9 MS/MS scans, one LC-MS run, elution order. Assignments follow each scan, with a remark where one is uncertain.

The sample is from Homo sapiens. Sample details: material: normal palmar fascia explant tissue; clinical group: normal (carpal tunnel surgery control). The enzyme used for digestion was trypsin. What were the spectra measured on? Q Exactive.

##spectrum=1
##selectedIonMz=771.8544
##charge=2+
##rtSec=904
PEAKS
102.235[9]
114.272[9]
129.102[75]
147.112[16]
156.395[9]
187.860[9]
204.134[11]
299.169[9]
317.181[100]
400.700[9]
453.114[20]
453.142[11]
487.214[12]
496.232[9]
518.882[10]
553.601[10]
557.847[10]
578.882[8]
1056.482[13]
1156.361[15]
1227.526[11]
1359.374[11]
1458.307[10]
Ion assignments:
129.102  y1-H2O
147.112  y1
204.134  y2
299.169  y3-H2O
317.181  y3
487.214  b5
Putative peptide: GDKGEP(ox)GGP(ox)GADGVP(ox)GK - 35%

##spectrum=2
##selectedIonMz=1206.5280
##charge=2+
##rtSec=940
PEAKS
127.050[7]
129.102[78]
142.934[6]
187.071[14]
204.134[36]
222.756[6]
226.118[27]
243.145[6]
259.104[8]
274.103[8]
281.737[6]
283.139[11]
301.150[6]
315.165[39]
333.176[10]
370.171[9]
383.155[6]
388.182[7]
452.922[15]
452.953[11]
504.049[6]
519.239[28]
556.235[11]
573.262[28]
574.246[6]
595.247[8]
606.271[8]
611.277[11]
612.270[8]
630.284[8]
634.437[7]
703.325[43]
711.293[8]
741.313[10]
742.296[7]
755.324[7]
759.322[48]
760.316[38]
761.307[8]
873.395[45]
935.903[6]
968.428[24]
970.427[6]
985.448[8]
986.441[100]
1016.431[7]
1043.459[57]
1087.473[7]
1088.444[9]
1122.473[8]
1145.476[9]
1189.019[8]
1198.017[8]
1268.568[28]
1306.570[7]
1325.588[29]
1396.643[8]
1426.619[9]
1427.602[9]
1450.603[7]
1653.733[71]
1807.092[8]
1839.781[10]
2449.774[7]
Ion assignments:
129.102  y1-H2O
187.071  b2
204.134  y2
226.118  internal PQ
243.145  internal NK
259.104  internal SGN
274.103  b3
283.139  internal GPQ
315.165  y3-H2O
333.176  y3
519.239  y5
556.235  b6-NH3
573.262  b6
606.271  y6
612.270  b7-H2O
630.284  b7
703.325  y7
741.313  b8-H2O
742.296  b8-NH3
759.322  b8
873.395  y9
968.428  y10-H2O
986.441  y10
1016.431  b11
1043.459  y11
1087.473  b12
1198.017  prec-NH3++
1268.568  y13
1325.588  y14
1396.643  y15
1426.619  b16
1653.733  y18
1839.781  y20
Putative peptide: GESGNKGEP(ox)GSAGPQGP(ox)P(ox)GPSGEEGK - 70%

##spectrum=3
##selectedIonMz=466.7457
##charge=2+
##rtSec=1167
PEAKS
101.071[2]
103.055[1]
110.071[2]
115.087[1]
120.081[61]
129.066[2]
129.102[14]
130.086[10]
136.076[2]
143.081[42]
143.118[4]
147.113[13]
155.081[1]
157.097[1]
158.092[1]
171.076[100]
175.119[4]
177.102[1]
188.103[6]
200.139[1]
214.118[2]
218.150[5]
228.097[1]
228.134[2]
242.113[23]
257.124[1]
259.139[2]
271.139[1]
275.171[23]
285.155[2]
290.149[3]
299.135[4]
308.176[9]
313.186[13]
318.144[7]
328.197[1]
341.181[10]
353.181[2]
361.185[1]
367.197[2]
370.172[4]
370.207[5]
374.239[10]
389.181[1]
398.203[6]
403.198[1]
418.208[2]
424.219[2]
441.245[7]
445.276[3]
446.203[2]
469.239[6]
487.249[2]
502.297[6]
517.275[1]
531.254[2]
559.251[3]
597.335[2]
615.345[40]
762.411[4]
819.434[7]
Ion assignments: no ion series assigned
Putative peptide: no peptide assigned

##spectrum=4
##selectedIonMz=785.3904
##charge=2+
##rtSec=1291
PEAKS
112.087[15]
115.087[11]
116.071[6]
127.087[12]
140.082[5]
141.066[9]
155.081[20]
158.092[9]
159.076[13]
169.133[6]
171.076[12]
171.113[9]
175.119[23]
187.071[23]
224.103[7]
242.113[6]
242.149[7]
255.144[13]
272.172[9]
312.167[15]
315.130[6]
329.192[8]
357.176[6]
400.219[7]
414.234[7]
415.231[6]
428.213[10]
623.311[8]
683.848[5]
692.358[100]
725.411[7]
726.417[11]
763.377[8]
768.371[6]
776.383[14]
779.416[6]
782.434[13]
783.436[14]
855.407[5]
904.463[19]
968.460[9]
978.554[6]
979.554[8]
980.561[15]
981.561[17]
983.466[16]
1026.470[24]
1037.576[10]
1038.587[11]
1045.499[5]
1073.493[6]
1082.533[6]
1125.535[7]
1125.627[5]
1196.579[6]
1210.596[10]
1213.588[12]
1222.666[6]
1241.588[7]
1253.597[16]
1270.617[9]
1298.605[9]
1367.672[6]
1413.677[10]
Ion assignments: no ion series assigned
Putative peptide: no reliable match

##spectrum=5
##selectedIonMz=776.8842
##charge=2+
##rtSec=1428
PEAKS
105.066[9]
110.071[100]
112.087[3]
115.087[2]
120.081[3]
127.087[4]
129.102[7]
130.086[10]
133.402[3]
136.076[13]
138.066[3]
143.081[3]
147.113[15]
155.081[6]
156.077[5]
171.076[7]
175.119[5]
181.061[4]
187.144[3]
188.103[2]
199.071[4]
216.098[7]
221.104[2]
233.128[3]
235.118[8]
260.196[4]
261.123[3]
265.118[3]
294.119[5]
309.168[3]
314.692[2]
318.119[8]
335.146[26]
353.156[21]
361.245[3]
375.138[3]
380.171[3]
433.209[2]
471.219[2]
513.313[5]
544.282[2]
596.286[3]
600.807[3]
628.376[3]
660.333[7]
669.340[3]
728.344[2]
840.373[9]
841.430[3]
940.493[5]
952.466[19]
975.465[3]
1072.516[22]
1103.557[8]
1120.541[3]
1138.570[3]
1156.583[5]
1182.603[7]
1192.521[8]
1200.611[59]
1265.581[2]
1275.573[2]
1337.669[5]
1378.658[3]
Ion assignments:
110.071  immonium H
129.102  y1-H2O
130.086  y1-NH3
136.076  immonium Y
147.113  y1
188.103  a2
199.071  b2-NH3
216.098  b2
233.128  internal PY-CO
235.118  internal HP
260.196  y2
261.123  internal PY
335.146  b3-H2O
353.156  b3
361.245  y3
600.807  y10++
660.333  y11-H2O++
669.340  y11++
728.344  y6
841.430  y7
940.493  y8
1103.557  y9
1182.603  y10-H2O
1192.521  b10
1200.611  y10
1337.669  y11
Putative peptide: SQHPYVLTEDTLK + a sodium ion in place of a proton (+21.982 Da) (site open) - 90%
Protein: Collagen alpha-3(VI) chain (COL6A3, P12111)

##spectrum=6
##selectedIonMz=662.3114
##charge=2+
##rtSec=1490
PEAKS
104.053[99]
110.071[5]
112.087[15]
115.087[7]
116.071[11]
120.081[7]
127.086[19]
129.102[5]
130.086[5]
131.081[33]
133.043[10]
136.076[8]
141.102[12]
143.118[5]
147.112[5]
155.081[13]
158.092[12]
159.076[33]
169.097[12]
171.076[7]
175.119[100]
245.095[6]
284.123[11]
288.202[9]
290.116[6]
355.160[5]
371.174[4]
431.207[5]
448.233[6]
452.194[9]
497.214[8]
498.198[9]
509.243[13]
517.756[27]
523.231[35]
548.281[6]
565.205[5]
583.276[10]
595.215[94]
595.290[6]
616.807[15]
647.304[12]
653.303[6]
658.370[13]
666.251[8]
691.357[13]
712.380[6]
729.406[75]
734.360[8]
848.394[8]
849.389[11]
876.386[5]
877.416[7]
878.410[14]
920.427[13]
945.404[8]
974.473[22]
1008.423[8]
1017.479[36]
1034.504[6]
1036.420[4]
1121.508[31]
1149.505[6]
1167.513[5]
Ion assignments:
104.053  immonium M
112.087  immonium R-NH3
131.081  a2
133.043  immonium C(cam)
141.102  internal PA-CO
158.092  y1-NH3
159.076  b2
169.097  internal PA
175.119  y1
288.202  y2
290.116  b3
371.174  internal PLC(cam)
431.207  y3-NH3
448.233  y3
509.243  y9-NH3++
517.756  y9++
583.276  y10++
595.215  b6
653.303  prec-H2O++
658.370  y5
666.251  b7
712.380  y6-NH3
729.406  y6
848.394  a9
849.389  y7-NH3
876.386  b9
920.427  y8-NH3
1008.423  a10
1017.479  y9-NH3
1034.504  y9
1036.420  b10
1121.508  a11
1149.505  b11
Putative peptide: SAMPADAPLC(cam)LR, carrying a sodium ion in place of a proton (+21.982 Da) at an undetermined site - 90%
Protein: Fibromodulin (FMOD, Q06828)

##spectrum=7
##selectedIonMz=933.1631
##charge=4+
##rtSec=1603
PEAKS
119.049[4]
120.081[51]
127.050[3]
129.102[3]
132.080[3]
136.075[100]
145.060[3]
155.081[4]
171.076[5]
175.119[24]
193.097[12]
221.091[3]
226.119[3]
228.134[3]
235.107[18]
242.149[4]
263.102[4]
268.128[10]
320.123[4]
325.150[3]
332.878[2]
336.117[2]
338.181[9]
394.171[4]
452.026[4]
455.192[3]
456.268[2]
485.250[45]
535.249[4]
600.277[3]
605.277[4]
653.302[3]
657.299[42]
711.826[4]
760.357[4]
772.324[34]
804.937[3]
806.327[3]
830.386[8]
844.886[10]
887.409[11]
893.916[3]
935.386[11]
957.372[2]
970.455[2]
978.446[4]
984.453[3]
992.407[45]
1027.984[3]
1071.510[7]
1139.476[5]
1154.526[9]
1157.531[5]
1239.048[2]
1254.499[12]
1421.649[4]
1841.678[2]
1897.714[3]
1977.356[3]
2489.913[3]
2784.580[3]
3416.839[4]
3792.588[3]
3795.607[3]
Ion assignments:
120.081  immonium F
127.050  internal SG-H2O
136.075  immonium Y
145.060  internal SG
155.081  b2
171.076  internal P(ox)G
175.119  y1
193.097  internal GY-CO
221.091  internal GY
226.119  internal PQ
235.107  internal DF-CO
263.102  internal DF
268.128  internal GPP(ox)
320.123  internal DFG
325.150  internal GPP(ox)G
336.117  internal GYD
338.181  y2
485.250  y3
535.249  internal PP(ox)GPP(ox)G
600.277  y4
605.277  b6
657.299  y5
772.324  y6
830.386  b9
844.886  b19++
887.409  b10
935.386  y7
978.446  b22++
984.453  b11
992.407  y8
1027.984  b23++
1071.510  b24++
1139.476  y9
1154.526  b13
1254.499  y10
1421.649  b16
Putative peptide: GPQGHQGPAGPP(ox)GPP(ox)GP(ox)PGP(ox)PGVSGGGYDFGYDGDFYR - 20%; alternatively GPQGHQGPAGPP(ox)GP(ox)PGPP(ox)GP(ox)PGVSGGGYDFGYDGDFYR - 20%; alternatively GPQGHQGPAGPP(ox)GP(ox)PGP(ox)PGPP(ox)GVSGGGYDFGYDGDFYR - 20%

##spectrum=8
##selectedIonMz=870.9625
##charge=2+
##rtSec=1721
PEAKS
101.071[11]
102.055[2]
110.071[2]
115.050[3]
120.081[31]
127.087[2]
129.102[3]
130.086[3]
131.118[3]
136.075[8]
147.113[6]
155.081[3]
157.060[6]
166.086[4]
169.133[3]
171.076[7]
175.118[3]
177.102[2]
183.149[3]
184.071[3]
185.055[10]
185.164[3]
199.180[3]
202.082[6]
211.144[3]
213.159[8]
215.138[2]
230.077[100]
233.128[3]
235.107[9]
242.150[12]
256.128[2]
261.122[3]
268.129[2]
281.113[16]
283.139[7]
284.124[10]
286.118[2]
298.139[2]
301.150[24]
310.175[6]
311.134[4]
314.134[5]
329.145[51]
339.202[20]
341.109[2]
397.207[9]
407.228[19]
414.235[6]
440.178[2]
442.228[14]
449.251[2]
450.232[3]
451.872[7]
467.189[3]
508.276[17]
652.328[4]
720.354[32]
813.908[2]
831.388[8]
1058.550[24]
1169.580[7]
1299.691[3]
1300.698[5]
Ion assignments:
101.071  immonium Q
129.102  y1-H2O
130.086  y1-NH3
136.075  immonium Y
147.113  y1
183.149  internal PL-CO
185.164  internal VI-CO
202.082  a2
211.144  internal PL
213.159  internal VI
230.077  b2
233.128  internal PY-CO
242.150  internal LQ
261.122  internal PY
301.150  a3
310.175  y2
311.134  b3-H2O
314.134  internal PDT
329.145  b3
339.202  internal LQP
407.228  y3
414.235  a4
442.228  b4
508.276  y4
652.328  internal PLQPDT
720.354  y6
831.388  y7-NH3
1058.550  y9
1169.580  y10-NH3
1299.691  y11
1300.698  y11 iso1
Putative peptide: N(deam)NVILQPLQPDTPYK - 55%; alternatively NN(deam)VILQPLQPDTPYK - 45%
Protein: Collagen alpha-1(XII) chain (COL12A1, Q99715)

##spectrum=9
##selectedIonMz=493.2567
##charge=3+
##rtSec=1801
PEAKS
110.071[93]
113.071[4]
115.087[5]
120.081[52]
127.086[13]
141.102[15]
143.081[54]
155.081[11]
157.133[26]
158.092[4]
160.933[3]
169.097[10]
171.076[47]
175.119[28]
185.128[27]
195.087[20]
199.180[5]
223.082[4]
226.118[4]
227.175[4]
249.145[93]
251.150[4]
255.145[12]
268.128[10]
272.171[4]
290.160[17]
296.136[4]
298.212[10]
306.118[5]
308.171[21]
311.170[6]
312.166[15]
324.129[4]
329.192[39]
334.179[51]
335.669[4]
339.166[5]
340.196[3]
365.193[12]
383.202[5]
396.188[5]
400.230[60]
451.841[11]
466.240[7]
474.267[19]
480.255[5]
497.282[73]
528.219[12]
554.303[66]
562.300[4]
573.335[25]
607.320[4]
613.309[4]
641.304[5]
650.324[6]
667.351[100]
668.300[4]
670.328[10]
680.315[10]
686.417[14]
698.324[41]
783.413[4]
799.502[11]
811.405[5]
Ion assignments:
110.071  immonium H
120.081  immonium F
127.086  internal GP-CO
141.102  internal PA-CO
143.081  internal P(ox)G-CO
155.081  internal GP
158.092  y1-NH3
169.097  internal PA
171.076  internal P(ox)G
175.119  y1
195.087  internal HG
226.118  internal GPA
249.145  y5++
251.150  internal LH
255.145  y2-NH3
268.128  internal P(ox)GP
272.171  y2
290.160  b3-H2O
306.118  internal HGE-H2O
308.171  b3
312.166  y3-NH3
324.129  internal HGE
329.192  y3
334.179  y7++
339.166  internal P(ox)GPA
365.193  b4
383.202  y4-NH3
396.188  internal P(ox)GPAG
400.230  y4
480.255  y5-NH3
497.282  y5
554.303  y6
613.309  a6
641.304  b6
650.324  y7-NH3
667.351  y7
670.328  a7
680.315  b7-H2O
698.324  b7
783.413  a8
811.405  b8
Putative peptide: GLHGEFGLP(ox)GPAGPR - 90%
Modified residues: oxidation on P9
Calculated mass: 1476.7474 Da
Backbone bonds with an ion: 11 of 14
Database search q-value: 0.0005
Protein: Collagen alpha-2(I) chain (COL1A2, P08123)